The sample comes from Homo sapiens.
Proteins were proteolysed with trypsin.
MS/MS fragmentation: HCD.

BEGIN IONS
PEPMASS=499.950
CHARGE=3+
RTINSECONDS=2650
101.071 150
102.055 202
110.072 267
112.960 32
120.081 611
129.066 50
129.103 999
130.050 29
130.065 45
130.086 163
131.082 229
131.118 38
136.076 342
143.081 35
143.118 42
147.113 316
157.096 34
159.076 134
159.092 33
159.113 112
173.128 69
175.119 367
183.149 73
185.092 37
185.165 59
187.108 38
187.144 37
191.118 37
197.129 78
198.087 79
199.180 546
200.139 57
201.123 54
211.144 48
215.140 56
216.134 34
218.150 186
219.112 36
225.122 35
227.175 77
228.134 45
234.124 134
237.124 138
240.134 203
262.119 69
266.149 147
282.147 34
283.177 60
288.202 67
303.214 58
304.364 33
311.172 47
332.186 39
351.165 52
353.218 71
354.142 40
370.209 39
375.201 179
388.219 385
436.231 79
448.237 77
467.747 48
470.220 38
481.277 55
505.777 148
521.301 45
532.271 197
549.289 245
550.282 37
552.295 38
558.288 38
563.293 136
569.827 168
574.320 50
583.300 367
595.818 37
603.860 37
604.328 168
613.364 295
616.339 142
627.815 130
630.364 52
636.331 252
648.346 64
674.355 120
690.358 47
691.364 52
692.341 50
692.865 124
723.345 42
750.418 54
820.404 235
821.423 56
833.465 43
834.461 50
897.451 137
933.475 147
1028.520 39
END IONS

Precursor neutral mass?
That works out to 1496.828 Da: (m/z − 1.00728) × 3.

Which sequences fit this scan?
ILNFLM(+15.99)HPKPSGK, fairly high, 90%

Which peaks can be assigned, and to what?
110.07 (imm. H); 120.08 (imm. F); 129.10 (y1-18); 130.09 (y1-17); 147.11 (y1); 187.11 (y2-17); 199.18 (a2); 227.18 (b2); 370.21 (y4-18); 375.20 (int LNF); 388.22 (y4); 505.78 (y9^2+); 595.82 (b10-17^2+); 604.33 (b10^2+); 613.36 (y6); 627.82 (y11-17^2+); 636.33 (y11^2+); 692.87 (y12^2+); 750.42 (y7); 833.47 (y8-64); 897.45 (y8)

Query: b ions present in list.
b2 and b10.